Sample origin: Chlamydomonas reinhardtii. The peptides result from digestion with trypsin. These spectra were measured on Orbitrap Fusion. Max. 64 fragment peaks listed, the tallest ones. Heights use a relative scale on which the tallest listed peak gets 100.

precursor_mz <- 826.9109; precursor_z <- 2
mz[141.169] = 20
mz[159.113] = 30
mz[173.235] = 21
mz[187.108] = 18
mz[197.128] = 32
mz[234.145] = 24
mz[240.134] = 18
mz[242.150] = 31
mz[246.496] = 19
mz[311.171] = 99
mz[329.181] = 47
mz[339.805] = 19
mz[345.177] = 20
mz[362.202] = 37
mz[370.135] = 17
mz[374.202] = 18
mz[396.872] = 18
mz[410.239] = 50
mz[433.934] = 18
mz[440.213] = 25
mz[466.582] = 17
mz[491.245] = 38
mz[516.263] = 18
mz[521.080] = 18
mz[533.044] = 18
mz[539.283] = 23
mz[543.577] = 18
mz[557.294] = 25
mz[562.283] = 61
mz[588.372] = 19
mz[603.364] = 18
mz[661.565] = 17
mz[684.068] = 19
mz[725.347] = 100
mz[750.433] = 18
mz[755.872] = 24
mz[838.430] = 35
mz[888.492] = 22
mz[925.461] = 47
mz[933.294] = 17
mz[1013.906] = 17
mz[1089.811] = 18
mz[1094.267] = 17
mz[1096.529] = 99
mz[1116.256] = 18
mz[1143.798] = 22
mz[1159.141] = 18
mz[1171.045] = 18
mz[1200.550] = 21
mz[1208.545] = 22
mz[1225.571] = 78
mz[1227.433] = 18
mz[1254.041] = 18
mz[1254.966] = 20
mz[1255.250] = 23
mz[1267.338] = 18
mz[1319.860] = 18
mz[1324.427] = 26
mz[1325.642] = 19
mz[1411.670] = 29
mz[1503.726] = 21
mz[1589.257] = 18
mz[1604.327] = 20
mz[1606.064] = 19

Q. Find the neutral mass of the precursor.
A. 1651.807 Da, calculated as (m/z − 1.00728) × 2.

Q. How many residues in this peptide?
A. Length: 16 residues.

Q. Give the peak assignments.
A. 159.113: int. VS-CO; 187.108: int. VS; 234.145: y(2)+; 242.150: b(3)+; 311.171: b(4)-H2O+; 329.181: b(4)+; 345.177: y(3)-NH3+; 362.202: y(3)+; 410.239: b(5)-H2O+; 491.245: y(4)+; 539.283: b(6)-H2O+; 557.294: b(6)+; 562.283: y(5)+; 725.347: y(6)+; 755.872: y(14)++; 838.430: y(7)+; 925.461: y(8)+; 1096.529: y(10)+; 1208.545: y(11)-NH3+; 1225.571: y(11)+; 1411.670: y(13)+

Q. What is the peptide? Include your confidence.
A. AAVSVEGNSIYAEQSK
Est. probability: 99%

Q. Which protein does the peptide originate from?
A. Protein arginine N-methyltransferase domain-containing protein (CHLRE_12g558100v5, A8JGX5), residues 353 to 368.

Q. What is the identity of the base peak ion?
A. The peak at m/z 725.347 comes from y(6)+, that is, the last 6 residues (YAEQSK), charge 1+.

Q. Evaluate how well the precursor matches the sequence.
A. Theoretical m/z = 826.9099, thus error = +1.2 ppm.